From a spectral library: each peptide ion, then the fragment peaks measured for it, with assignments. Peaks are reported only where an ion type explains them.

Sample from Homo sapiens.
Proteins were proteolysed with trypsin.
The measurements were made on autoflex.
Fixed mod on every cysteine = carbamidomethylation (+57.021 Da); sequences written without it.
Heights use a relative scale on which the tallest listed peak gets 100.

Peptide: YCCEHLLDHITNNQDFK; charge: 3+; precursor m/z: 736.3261
```
(294.180,23) "y2";
(324.099,21) "b2";
(409.216,6) "y3";
(558.768,7) "y9++";
(614.743,25) "b9++";
(651.305,6) "y5";
(662.288,6) "b10-H2O++";
(664.314,7) "y11-NH3++";
(671.290,36) "b10++";
(671.790,37) "b10++ 13C";
(681.965,6) "y16+++";
(721.814,10) "b11++";
(722.312,17) "b11++ 13C";
(730.321,34) "parent-H2O+++";
(750.232,9) "b5";
(765.352,20) "y6";
(797.913,14) "y13++";
(835.848,6) "b13++";
(862.416,8) "y14++";
(862.924,9) "y14++ 13C";
(863.422,11) "y14++ 13C2";
(866.397,100) "y7";
(942.440,52) "y15++";
(942.937,70) "y15++ 13C";
(957.397,53) "b15++";
(976.392,10) "b7";
(979.479,23) "y8";
(1022.442,6) "y16++";
(1022.941,11) "y16++ 13C";
(1023.450,16) "y16++ 13C2";
(1030.938,13) "b16++";
(1091.429,23) "b8"
```
Est. probability: 99%